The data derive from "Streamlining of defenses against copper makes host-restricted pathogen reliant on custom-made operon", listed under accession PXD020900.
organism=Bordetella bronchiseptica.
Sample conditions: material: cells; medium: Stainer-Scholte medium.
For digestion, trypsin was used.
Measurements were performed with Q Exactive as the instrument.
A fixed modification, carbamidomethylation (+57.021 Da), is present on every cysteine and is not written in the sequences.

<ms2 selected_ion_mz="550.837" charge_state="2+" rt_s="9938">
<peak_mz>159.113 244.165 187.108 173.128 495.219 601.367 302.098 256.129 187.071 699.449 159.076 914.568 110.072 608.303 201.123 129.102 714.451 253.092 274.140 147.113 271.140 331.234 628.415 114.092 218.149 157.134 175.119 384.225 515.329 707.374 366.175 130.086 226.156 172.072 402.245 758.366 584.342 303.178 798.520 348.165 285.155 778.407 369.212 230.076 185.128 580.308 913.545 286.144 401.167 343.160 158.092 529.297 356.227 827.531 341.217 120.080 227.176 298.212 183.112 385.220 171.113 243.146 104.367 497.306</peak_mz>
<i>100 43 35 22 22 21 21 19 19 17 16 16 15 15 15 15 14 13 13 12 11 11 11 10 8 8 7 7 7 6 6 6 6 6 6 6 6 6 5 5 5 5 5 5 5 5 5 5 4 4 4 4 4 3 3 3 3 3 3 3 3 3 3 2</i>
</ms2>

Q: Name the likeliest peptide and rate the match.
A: SVSLLGNVLAK (confidence 0.99)

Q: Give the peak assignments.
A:
129.102,y1-H2O
130.086,y1-NH3
147.113,y1
157.134,LA-CO internal
159.113,a2
171.113,LG internal
172.072,GN internal
185.128,LA internal
187.108,b2
201.123,y2-NH3
218.149,y2
227.176,LL internal
256.129,b3-H2O
271.140,GNV internal
274.140,b3
285.155,LGN internal
331.234,y3
369.212,b4-H2O
384.225,LGNV internal
584.342,y6-NH3
601.367,y6
714.451,y7
827.531,y8
914.568,y9
Likely interfering peptide: HDIEIVAINDLGDPK, 3+, precursor 550.29. Ions: y2 244.165, b2 253.092, b3 366.175, b4 495.219, y5 529.297, b5 608.303, b6 707.374, y7 758.366, b7 778.407